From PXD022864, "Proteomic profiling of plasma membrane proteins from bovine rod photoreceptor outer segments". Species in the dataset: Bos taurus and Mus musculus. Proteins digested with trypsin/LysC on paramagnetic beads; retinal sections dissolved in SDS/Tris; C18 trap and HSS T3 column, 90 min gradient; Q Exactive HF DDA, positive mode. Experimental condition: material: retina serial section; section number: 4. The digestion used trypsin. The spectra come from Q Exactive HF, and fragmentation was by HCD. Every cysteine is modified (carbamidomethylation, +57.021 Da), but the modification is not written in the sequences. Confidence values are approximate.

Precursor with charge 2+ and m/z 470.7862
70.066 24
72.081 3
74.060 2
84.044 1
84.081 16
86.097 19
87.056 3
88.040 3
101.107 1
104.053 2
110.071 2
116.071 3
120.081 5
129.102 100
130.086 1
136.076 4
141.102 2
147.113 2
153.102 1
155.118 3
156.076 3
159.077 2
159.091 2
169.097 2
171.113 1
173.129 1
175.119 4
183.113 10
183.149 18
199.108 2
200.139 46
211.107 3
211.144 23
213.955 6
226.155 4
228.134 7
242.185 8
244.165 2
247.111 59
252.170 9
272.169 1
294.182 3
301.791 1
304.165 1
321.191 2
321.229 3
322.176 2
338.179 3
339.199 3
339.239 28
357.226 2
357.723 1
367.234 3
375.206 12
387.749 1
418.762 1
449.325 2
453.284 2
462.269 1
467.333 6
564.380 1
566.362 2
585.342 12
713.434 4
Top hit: NLKPIKPM 0.90
PTMs: none
Calculated monoisotopic mass: 939.5576 Da
Matched intensity: 50%
Bond coverage: 5 of 7
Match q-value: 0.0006
Precursor neutral mass: 939.558 Da
Peak assignments: P immonium 70.07 | K-17 immonium 84.08 | L/I immonium 86.10 | a1 87.06 | K immonium 101.11 | M immonium 104.05 | a2 200.14 | b2-17 211.11 | b2 228.13 | y2 247.11 | b3-17 339.20 | LKP internal 339.24 | y6^2+ 357.23 | y3 375.21 | b7-17^2+ 387.75 | b4 453.28 | precursor-17^2+ 462.27 | KPIK internal 467.33 | b5 566.36 | y5 585.34 | y6 713.43